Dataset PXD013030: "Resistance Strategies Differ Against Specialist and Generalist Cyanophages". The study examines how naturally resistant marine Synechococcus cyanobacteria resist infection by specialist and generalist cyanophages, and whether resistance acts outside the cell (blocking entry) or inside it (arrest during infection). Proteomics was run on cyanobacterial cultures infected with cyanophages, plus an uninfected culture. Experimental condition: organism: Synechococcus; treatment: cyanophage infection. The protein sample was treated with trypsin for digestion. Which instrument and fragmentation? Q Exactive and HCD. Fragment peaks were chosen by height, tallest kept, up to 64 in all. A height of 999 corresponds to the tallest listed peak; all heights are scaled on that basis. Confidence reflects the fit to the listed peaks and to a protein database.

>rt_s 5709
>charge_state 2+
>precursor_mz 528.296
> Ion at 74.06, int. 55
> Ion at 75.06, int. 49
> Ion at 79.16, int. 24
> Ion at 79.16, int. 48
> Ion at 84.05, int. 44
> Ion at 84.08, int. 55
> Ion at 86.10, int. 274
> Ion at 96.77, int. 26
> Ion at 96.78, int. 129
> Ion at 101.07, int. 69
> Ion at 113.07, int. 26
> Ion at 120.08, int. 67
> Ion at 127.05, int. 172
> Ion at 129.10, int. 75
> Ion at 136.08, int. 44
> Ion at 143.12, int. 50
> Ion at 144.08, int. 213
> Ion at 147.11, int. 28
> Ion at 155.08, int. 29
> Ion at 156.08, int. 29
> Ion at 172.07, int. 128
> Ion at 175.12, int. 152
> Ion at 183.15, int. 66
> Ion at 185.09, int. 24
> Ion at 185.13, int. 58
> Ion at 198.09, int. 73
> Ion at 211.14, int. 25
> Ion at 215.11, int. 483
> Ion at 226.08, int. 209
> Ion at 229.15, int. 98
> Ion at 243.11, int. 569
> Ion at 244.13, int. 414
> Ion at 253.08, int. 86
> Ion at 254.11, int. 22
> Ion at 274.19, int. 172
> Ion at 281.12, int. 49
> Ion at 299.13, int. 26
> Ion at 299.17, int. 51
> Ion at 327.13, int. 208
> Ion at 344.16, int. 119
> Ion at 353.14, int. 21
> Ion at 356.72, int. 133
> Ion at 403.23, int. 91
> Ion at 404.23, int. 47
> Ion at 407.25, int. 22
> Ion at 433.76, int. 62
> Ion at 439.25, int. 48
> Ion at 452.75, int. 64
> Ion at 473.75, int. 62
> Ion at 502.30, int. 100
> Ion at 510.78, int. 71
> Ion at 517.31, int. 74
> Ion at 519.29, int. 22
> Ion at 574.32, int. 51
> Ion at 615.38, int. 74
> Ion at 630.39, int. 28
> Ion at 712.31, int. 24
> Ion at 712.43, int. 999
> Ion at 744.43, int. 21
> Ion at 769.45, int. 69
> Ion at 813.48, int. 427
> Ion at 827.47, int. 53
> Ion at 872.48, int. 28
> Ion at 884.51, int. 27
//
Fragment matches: 175.12 is y1; 274.19 is y2; 403.23 is y3; 502.30 is y4; 615.38 is y5; 712.43 is y6; 356.72 is y6(2+); 813.48 is y7; 407.25 is y7(2+); 884.51 is y8; 172.07 is b1; 243.11 is b2; 344.16 is b3; 433.76 is y8-18(2+); 226.08 is b2-17; 327.13 is b3-17; 144.08 is a1; 215.11 is a2; 519.29 is p-18(2+); 183.15 is PL-28 internal; 211.14 is PL internal; 439.25 is PLVE internal; 74.06 is Imm-T; 84.05 is Imm-E-18; 86.10 is Imm-L/I
Suggested sequence: (+57.02)-NATPLVEVR
Certainty: 0.75
Neutral mass: 1054.577 Da